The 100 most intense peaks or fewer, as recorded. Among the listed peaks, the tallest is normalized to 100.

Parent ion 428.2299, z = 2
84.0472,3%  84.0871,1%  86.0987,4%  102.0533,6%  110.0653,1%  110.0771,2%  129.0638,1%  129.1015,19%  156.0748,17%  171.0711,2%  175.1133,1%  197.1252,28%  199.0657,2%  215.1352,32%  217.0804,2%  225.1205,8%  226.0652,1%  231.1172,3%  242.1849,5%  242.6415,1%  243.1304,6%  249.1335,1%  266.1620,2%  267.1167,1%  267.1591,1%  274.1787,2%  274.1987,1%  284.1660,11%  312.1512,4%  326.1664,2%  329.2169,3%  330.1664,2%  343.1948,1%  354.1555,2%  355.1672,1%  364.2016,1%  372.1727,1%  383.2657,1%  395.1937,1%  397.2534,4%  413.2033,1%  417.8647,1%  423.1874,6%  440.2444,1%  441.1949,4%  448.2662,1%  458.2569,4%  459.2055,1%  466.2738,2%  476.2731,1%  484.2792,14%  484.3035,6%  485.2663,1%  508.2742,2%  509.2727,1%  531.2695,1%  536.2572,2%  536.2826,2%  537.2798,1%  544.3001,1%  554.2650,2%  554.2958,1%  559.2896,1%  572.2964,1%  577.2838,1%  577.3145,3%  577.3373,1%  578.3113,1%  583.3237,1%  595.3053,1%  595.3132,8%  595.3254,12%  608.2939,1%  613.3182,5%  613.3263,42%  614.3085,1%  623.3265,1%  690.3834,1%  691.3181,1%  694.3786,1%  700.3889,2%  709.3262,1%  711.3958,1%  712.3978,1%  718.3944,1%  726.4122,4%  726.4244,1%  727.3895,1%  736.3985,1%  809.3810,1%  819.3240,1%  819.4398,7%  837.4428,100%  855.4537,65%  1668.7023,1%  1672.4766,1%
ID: EIESLKH - 0.99
Mass error: -5.3 ppm
Labelled peaks: 86.0987 immonium L/I; 102.0533 a1; 156.0748 y1; 215.1352 a2; 225.1205 b2-18; 242.6415 y4^2; 243.1304 b2; 284.1660 y2; 312.1512 int. IES-18; 329.2169 int. SLK; 330.1664 int. IES; 372.1727 b3; 397.2534 y3; 441.1949 b4-18; 458.2569 int. ESLK; 459.2055 b4; 466.2738 y4-18; 484.2792 y4; 572.2964 b5; 595.3254 y5-18; 613.3263 y5; 700.3889 b6; 726.4122 y6; 855.4537 precursor

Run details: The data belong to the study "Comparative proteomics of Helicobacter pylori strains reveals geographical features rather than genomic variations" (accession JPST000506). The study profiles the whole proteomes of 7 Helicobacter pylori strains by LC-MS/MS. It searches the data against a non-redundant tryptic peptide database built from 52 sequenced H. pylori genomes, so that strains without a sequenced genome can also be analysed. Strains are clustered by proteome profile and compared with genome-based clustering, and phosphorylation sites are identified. Conditions of this sample: organism: Helicobacter pylori. The protein sample was treated with trypsin for digestion.